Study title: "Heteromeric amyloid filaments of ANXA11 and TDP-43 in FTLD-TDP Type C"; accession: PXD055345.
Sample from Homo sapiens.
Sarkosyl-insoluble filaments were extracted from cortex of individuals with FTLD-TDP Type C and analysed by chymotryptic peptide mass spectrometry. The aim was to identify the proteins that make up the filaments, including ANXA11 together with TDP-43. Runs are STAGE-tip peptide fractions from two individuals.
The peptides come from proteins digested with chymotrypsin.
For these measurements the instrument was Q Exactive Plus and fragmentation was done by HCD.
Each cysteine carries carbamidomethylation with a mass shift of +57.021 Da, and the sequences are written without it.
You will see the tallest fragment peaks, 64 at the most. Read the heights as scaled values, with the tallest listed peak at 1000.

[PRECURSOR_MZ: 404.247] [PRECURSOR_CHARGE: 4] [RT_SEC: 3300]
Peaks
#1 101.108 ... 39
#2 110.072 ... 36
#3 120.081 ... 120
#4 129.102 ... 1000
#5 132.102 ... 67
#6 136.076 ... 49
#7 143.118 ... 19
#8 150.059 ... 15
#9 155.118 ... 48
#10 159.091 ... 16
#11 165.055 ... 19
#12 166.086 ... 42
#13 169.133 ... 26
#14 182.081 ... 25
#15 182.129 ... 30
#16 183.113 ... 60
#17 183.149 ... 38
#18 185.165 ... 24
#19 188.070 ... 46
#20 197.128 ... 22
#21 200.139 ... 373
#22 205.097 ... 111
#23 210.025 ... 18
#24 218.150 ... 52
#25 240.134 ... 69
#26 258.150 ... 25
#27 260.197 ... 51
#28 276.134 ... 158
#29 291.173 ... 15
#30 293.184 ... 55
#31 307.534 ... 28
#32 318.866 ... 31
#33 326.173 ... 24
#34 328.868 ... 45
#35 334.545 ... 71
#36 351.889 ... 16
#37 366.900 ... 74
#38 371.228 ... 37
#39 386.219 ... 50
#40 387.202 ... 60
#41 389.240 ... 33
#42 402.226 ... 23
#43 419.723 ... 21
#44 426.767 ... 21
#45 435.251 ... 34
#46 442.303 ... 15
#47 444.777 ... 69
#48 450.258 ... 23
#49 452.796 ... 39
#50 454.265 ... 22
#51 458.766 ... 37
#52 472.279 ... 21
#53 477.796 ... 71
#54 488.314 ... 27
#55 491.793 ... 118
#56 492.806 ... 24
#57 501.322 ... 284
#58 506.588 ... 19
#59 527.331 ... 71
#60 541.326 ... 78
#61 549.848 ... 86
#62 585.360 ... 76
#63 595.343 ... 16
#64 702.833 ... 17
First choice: KKM[Oxidation]GVDKIIPVEKL, very strong, 99%
Chemical formula: C73H132N18O20S
Bonds covered: 7 of 13
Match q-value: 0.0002
Taxon: Homo sapiens
Peak annotations: 129.102 is b2^2+ | 585.360 is y5 | 132.102 is y1 | 387.202 is b3-17 | 293.184 is y5^2+ | 260.197 is y2 | 386.219 is b3-18 | 101.108 is a1 | 371.228 is y3-18 | 458.766 is b8^2+ | 389.240 is y3 | 326.173 is PVE internal | 450.258 is b8-17^2+ | 402.226 is b7^2+ | 454.265 is PVEK internal